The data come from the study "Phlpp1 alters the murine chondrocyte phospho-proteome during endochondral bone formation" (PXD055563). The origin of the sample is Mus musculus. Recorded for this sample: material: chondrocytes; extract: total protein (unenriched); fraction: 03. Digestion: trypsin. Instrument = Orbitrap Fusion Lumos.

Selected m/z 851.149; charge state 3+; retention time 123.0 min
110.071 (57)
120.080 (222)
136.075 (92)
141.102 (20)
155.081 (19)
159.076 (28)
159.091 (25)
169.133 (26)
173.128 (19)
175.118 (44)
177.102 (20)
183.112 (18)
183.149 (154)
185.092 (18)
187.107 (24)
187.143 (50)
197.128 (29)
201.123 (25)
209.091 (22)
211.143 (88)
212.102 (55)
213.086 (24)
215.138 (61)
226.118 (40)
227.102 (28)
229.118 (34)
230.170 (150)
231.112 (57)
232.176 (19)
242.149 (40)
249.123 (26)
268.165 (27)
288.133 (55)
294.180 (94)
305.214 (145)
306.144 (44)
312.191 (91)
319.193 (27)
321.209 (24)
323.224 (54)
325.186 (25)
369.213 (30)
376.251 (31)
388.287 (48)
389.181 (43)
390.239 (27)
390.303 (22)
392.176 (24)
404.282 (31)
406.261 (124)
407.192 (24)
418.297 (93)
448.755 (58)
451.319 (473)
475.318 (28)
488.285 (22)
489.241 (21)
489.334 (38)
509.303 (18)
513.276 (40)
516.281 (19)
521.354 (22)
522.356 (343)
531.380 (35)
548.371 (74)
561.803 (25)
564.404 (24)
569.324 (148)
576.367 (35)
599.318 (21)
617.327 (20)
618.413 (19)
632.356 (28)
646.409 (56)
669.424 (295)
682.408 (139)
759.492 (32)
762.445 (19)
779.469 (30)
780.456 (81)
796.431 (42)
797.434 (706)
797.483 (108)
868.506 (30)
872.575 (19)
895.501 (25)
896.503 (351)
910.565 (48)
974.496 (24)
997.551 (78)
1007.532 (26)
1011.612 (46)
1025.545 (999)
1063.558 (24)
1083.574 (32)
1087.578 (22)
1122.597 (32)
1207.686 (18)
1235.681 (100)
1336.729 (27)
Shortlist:
- (tmtpro)-TYLDVEPITGFTLQFAK(tmtpro), 99%
Mods: a TMTpro tag on the N-terminus and a TMTpro tag on K17
Molecular formula: C108[13C]14H189N21[15N]4O33
Monoisotopic mass: 2550.4231 Da
Matched intensity: 75%
Backbone bonds with an ion: 15 of 16
Taxon: Mus musculus
Order not fixed by the main ion series: G10-F11
Ion assignments: 120.080 immonium F, 136.075 immonium Y, 159.076 int(TG), 183.149 int(PI-CO), 187.143 int(IT-CO), 197.128 int(IT-H2O), 201.123 int(LD-CO), 209.091 int(EP-H2O), 211.143 int(PI), 215.138 int(IT), 227.102 int(EP), 229.118 int(LD), 231.112 int(FT-H2O), 242.149 int(LQ), 249.123 int(FT), 288.133 int(TGF-H2O), 294.180 int(PIT-H2O), 305.214 intact tag, 306.144 int(TGF), 312.191 int(PIT), 369.213 int(PITG), 406.261 b1+, 407.192 int(TGFT), 451.319 y1+, 516.281 int(PITGF), 522.356 y2+, 569.324 b2+, 617.327 int(PITGFT), 669.424 y3+, 682.408 b3+, 779.469 y4-H2O+, 780.456 y4-NH3+, 797.434 b4+, 797.483 y4+, 868.506 a5+, 896.503 b5+, 910.565 y5+, 997.551 a6+, 1007.532 b6-H2O+, 1011.612 y6+, 1025.545 b6+, 1122.597 b7+, 1207.686 a8+, 1235.681 b8+, 1336.729 b9+